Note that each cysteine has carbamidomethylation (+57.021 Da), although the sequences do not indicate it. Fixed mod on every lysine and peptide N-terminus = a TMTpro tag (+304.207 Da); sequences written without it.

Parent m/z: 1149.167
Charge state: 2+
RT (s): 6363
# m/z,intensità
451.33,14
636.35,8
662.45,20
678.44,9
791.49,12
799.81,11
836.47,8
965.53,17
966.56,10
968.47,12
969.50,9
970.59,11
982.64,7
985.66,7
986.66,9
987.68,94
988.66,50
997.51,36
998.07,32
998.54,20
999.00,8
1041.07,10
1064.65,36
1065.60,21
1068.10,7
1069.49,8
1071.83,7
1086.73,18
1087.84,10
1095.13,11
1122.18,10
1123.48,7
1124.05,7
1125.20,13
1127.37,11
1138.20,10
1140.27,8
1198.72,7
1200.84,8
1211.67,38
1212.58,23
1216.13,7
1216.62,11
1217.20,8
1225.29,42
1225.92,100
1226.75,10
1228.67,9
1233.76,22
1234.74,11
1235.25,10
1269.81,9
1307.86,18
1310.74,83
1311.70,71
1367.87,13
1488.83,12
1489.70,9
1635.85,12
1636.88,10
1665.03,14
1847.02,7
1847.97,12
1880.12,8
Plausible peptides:
#1 TTEAEEVFVPVLNIK: 99%
Modified residues: only the fixed ones | Molecular formula: C93[13C]14H175N19[15N]4O31 | Share of listed intensity explained: 51% | Source protein: Exopolyphosphatase PRUNE1 (PRUNE1, F6T7I7) | Position in protein: 45-59 | Taxon: Macaca mulatta | Neutral mass: 2296.319 Da
Fragment ions: {"y_6": 987.68, "b_9": 1310.74, "b_9 isotope": 1311.70, "y_6 isotope": 988.66, "b_8": 1211.67, "b_7": 1064.65, "b_8 isotope": 1212.58, "y_8": 1233.76, "b_7 isotope": 1065.60, "y_7": 1086.73, "b_6": 965.53, "y_1": 451.33, "b_11-H2O": 1488.83, "y_4": 791.49, "y_8 isotope": 1234.74, "y_6-NH3": 970.59, "b_6 isotope": 966.56, "y_7 isotope": 1087.84, "b_11-H2O isotope": 1489.70, "y_3": 678.44, "b_3": 636.35, "b_5": 836.47, "prec-H2O++": 1140.27, "b_14": 1847.02}

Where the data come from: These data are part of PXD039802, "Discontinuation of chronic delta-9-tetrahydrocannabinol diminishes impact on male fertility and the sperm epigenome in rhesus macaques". Sample source (organism): Macaca mulatta. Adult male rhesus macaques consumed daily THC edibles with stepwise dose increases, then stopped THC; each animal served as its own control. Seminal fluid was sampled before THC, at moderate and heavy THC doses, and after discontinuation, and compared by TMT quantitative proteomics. The sample: run type: fraction series; material: seminal fluid; mixed conditions: pre-THC, moderate THC, heavy THC and post-discontinuation samples plus pooled reference. Peptides were generated by digestion with trypsin. Instrument: Orbitrap Fusion. Low-resolution MS/MS; allow 0.5 m/z on fragment masses.